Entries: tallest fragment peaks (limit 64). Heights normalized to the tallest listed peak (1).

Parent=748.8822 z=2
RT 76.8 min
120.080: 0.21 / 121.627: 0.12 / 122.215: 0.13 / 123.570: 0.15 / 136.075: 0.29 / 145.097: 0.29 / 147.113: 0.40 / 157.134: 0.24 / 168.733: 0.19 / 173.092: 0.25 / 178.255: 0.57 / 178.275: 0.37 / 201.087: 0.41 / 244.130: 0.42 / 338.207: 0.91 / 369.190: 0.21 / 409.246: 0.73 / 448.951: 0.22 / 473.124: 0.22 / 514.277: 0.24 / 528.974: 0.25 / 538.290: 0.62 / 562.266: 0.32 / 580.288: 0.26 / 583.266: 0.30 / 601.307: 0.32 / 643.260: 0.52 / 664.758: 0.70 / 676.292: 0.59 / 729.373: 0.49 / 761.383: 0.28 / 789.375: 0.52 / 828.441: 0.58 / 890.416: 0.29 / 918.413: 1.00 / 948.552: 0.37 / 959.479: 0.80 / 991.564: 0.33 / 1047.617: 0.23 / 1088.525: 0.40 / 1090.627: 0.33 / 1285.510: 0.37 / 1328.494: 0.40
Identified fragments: 147.113: y1, 338.207: b3, 409.246: b4, 514.277: y4, 538.290: b5, 580.288: y10++, 601.307: y5, 729.373: y6, 828.441: y7, 959.479: y8, 1088.525: y9
ID: (pyro)-QLLAEMVQSHMVK
Certainty: almost certain, 99%
Modified residues: cyclisation to pyroglutamate on the N-terminus; Chemical formula: C65H109N17O19S2; Mass error: -1.9 ppm; Matched intensity: 34%; Species: Mus musculus; Neutral mass: 1495.750 Da

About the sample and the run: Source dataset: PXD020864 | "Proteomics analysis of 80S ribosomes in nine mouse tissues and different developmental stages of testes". This one is from Mus musculus. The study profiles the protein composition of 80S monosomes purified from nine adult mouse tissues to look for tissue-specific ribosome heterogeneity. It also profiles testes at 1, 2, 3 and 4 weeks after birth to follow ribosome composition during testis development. The sample: material: kidney; time: adult; extract: 80S ribosome (monosome) proteins. The proteins had been digested by trypsin. The fragmentation method was HCD, and the measurements were made on Orbitrap Fusion Lumos.